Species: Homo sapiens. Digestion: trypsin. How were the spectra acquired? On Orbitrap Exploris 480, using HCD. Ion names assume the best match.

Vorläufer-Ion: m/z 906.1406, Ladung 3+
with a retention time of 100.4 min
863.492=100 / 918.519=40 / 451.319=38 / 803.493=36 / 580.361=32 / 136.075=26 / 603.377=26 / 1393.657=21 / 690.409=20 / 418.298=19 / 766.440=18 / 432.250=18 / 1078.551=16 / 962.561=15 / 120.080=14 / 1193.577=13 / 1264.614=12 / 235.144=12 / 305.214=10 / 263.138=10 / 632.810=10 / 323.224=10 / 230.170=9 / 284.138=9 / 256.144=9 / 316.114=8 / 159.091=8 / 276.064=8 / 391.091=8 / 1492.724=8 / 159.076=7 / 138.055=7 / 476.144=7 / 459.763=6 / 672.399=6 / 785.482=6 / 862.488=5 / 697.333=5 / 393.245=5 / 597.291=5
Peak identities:
- y1 +K[TMTpro], 451.319
- y2 +E, 580.361
- y3 +W, 766.440
- y4 +P, 863.492
- y4²⁺, 432.250
- y5 +V, 962.561
- b1 +[TMTpro]-L, 418.298
- b3 +GQ, 603.377
- b4 +S, 690.409
- b5 +L, 803.493
- b6 +D, 918.519
- b7 +C[Carbamidomethyl], 1078.551
- b8 +N[Deamidated], 1193.577
- b9 +A, 1264.614
- b10 +E, 1393.657
- b11 +V, 1492.724
- b4-H2O, 672.399
- b5-H2O, 785.482
- internal VY-CO, 235.144
- internal PW-CO, 256.144
- internal VY, 263.138
- internal DC[Carbamidomethyl], 276.064
- internal PW, 284.138
- internal N[Deamidated]AE, 316.114
- internal DC[Carbamidomethyl]N[Deamidated], 391.091
- internal C[Carbamidomethyl]N[Deamidated]AE, 476.144
- immonium Y, 136.075
- immonium W, 159.091
- whole tag, 305.214
Proposed sequence: [TMTpro]-LGQSLDC[Carbamidomethyl]N[Deamidated]AEVYVVPWEK[TMTpro]
Confidence: very strong, 99%
Modifications: a TMTpro tag on the N-terminus, carbamidomethylation on C7, deamidation on N8 and a TMTpro tag on K18
Theoretical neutral mass: 2715.4075 Da
Share of listed intensity explained: 87%
Organism: Homo sapiens
Precursor neutral mass: 2715.400 Da
Residues the ladder does not order: G2-Q3, Y12-V13